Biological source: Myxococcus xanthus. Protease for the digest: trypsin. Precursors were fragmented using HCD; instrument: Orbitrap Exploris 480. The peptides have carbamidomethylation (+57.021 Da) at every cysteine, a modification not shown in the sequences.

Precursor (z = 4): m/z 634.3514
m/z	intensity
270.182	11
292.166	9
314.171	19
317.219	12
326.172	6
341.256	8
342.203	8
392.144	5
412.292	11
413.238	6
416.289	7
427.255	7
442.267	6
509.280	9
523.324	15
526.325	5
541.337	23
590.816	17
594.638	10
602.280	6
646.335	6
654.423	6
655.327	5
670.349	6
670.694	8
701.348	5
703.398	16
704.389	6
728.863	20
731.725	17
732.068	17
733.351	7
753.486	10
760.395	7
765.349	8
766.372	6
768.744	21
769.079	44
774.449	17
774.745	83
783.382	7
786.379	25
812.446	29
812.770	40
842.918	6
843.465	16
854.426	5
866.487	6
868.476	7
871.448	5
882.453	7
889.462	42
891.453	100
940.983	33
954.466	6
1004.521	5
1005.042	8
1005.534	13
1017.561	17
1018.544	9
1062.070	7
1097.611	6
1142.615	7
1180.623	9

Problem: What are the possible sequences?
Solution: VLEALKVPLDFEYKDAGTEVVAK
Reliability: 0.99

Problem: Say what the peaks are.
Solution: 270.182 -> internal VVA; 292.166 -> internal YK; 314.171 -> internal LEA; 317.219 -> y3; 326.172 -> internal PLD; 341.256 -> internal LKV; 342.203 -> b3; 392.144 -> internal DFE; 412.292 -> internal ALKV; 413.238 -> b4; 416.289 -> y4; 427.255 -> internal LEAL; 442.267 -> internal EALK; 509.280 -> y10^2; 526.325 -> b5; 590.816 -> y11^2; 594.638 -> y16^3; 602.280 -> internal PLDFE; 646.335 -> y12-H2O^2; 654.423 -> b6; 655.327 -> y12^2; 670.349 -> y18^3; 703.398 -> y7; 728.863 -> y13^2; 731.725 -> y20^3; 753.486 -> b7; 765.349 -> internal PLDFEY; 774.449 -> y8; 774.745 -> y21^3; 786.379 -> y14^2; 812.446 -> y22^3; 842.918 -> y15^2; 871.448 -> y9-H2O; 882.453 -> y16-H2O^2; 889.462 -> y9; 891.453 -> y16^2; 940.983 -> y17^2; 1005.042 -> y18^2; 1017.561 -> y10; 1180.623 -> y11

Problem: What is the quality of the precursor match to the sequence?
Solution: The error is +3.4 ppm relative to the theoretical m/z of 634.3493.

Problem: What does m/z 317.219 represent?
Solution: The peak at m/z 317.219 is the ion y3, which here means the last 3 residues (VAK), charge 1+.

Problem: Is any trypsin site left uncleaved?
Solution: 2; cleavage was missed after K6 and K14.

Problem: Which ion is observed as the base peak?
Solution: m/z 891.453 is due to y16^2, that is, the last 16 residues (PLDFEYKDAGTEVVAK), charge 2+.